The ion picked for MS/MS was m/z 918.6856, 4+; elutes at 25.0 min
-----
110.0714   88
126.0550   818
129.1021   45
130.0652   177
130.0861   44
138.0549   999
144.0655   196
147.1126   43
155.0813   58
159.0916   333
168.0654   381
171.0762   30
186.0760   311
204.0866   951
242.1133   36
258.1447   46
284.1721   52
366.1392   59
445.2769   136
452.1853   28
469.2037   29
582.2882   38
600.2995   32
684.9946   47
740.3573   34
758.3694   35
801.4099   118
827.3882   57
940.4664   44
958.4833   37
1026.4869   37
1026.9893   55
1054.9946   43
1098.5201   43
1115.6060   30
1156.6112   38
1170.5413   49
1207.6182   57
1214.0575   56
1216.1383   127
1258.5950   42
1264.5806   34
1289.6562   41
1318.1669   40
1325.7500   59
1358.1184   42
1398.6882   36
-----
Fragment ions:
147.1126 y1
445.2769 y4
801.4099 y8
1258.5950 y13
1026.4869 y21++
1054.9946 y22++
1098.5201 y23++
1170.5413 y25++
1214.0575 y26++
1264.5806 y27++
155.0813 b2
242.1133 b3
600.2995 b7
758.3694 b9
958.4833 b11
129.1021 y1-H2O
130.0861 y1-NH3
258.1447 y2-NH3
469.2037 b6-H2O
582.2882 b7-H2O
740.3573 b9-H2O
827.3882 b10-H2O
940.4664 b11-H2O
110.0714 H immonium
159.0916 W immonium
1026.9893 y21++ iso1
Hits: {"PGSSGTLSASIWTSGSSGPGSASTRHPGSSEPGSDGLQK": "90%"}
Modified residues: none | Elemental formula: C151H239N47O60 | Mass error: +1.0 ppm | Intensity explained: 26% | Cleavages seen: 15 of 38 | Measured neutral mass: 3670.713 Da | Order not shown by the fragments: P1-G2, S4-L7, S8-A9, S10-I11, G15-S16, P19-H26, P27-E31, P32-D35, G36-Q38

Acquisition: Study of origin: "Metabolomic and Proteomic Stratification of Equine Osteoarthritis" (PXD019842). organism=Equus caballus. Experimental condition: material: synovial fluid; extract: ProteoMiner depleted. The sample was digested using trypsin. Acquisition instrument: Q Exactive.